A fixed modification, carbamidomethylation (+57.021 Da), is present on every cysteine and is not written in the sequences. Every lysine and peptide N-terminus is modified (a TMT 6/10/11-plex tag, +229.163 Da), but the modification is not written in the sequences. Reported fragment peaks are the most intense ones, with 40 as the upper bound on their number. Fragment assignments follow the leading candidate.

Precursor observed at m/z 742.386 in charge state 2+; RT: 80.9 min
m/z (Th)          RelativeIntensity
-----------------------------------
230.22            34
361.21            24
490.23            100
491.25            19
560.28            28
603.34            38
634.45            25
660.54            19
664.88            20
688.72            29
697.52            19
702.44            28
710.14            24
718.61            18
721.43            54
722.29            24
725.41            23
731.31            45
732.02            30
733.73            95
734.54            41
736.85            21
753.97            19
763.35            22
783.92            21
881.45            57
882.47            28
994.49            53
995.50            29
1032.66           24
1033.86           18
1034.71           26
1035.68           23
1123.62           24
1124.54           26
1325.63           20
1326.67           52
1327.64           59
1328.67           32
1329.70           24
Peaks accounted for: {"b2 or y2": 490.23, "prec-18^2+": 733.73, "y6": 881.45, "y5": 721.43, "y7": 994.49, "b3": 603.34, "y7 isotope": 995.50, "y3-17": 560.28, "y6 isotope": 882.47, "y4": 634.45, "y8": 1123.62, "b1": 361.21, "y5 isotope": 722.29, "b4": 763.35}
Call: MEICSGSNK
ID confidence: 0.99
Modified residues: only the fixed ones
Chemical formula: C55[13C]8H108N14[15N]2O20S2
Theoretical neutral mass: 1482.7576 Da
Explained intensity: 46%
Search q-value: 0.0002
From protein: Mediator of RNA polymerase II transcription subunit 1 (MED1, Q15648)
Location: 678-686
Organism: Homo sapiens
Precursor neutral mass: 1482.757 Da

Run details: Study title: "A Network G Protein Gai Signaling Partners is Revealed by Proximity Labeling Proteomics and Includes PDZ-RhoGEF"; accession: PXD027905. The sample under study is from Homo sapiens. Protease for the digest: trypsin. The instrument was Orbitrap Fusion, and the fragmentation method was CID. Low-resolution MS/MS; allow 0.5 m/z on fragment masses.